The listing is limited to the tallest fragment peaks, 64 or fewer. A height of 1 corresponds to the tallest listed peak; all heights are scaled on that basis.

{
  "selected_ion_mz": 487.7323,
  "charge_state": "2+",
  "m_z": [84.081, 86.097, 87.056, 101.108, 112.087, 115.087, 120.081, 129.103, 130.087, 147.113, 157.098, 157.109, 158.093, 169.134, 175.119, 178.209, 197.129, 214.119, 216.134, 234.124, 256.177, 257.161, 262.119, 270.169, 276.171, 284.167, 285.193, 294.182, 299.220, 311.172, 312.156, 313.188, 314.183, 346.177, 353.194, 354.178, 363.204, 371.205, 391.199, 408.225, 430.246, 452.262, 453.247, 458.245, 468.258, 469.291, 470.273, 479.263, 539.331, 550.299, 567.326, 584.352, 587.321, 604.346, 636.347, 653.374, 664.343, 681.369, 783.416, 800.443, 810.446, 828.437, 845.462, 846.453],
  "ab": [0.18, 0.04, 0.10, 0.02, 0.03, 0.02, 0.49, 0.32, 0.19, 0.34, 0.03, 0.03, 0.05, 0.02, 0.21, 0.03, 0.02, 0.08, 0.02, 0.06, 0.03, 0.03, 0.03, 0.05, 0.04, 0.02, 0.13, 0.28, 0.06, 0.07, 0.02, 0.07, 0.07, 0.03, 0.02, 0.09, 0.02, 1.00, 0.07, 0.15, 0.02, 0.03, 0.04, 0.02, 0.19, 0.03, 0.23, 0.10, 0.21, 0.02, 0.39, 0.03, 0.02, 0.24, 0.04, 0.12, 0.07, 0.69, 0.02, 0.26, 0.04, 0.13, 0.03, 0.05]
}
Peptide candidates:
1. KFM[Oxidation]EEFK (prob. 0.90)
PTMs: oxidation on M3 | Calculated mass: 973.4579 Da | Precursor error: -8.1 ppm | Observed mass: 973.450 Da | Order not fixed by the main ion series: K1-F2, M3-E5
Matched peaks:
147.113  y1
294.182  y2
276.171  b2
129.103  y1-H2O
130.087  y1-NH3
101.108  a1
84.081  immonium K-NH3
120.081  immonium F

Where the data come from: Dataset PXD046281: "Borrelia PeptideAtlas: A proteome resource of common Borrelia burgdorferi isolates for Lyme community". Organism(s): Borreliella burgdorferi. Experimental condition: run type: fraction series; strain: B31-5A4; extract: total proteome, high pH reversed-phase fractionation; fraction: fraction 4.